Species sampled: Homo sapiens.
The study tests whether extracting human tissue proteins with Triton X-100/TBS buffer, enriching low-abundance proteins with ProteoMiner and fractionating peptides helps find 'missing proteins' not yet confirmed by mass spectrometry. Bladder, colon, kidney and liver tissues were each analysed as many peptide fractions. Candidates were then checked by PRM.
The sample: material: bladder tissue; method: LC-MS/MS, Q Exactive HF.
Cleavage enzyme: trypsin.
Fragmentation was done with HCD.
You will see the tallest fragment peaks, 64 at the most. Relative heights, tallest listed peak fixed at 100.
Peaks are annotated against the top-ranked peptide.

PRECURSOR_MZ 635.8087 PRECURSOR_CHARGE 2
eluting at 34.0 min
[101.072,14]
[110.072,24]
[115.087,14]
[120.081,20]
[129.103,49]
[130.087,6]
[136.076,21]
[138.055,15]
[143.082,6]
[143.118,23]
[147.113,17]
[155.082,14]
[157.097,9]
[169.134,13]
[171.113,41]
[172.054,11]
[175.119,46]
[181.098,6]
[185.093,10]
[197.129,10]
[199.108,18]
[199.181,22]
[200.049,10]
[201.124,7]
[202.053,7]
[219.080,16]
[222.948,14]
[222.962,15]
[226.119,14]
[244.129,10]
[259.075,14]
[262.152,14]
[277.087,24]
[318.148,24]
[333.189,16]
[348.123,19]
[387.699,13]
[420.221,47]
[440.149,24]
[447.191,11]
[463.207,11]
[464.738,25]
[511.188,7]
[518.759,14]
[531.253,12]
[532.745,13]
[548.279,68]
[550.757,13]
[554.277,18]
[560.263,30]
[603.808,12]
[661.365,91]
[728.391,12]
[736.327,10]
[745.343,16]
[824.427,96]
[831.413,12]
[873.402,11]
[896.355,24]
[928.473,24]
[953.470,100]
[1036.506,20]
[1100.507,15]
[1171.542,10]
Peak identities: Q immonium 101.072 | Y immonium 136.076 | a2 143.118 | b2 171.113 | y1 175.119 | int(AM[Oxidation]) 219.080 | int(M[Oxidation]E-H2O) 259.075 | y2 262.152 | int(M[Oxidation]E) 277.087 | b3 318.148 | y3 333.189 | int(AM[Oxidation]E) 348.123 | y4 420.221 | int(M[Oxidation]EY) 440.149 | b4 447.191 | int(AM[Oxidation]EY) 511.188 | y9-CH4SO^2+ 518.759 | y5-NH3 531.253 | y5 548.279 | y9^2+ 550.757 | precursor-CH4SO^2+ 603.808 | y6 661.365 | y7 824.427 | y8 953.470 | y9-CH4SO 1036.506 | y9 1100.507 | y10 1171.542
Best hit: VAM[Oxidation]EYLQSASR (high)
Chemical formula: C53H87N15O19S | Bond coverage: 10 of 10 | Protein match: Receptor-type tyrosine-protein phosphatase R (PTPRR, Q15256) | Taxon: Homo sapiens | Measured neutral mass: 1269.603 Da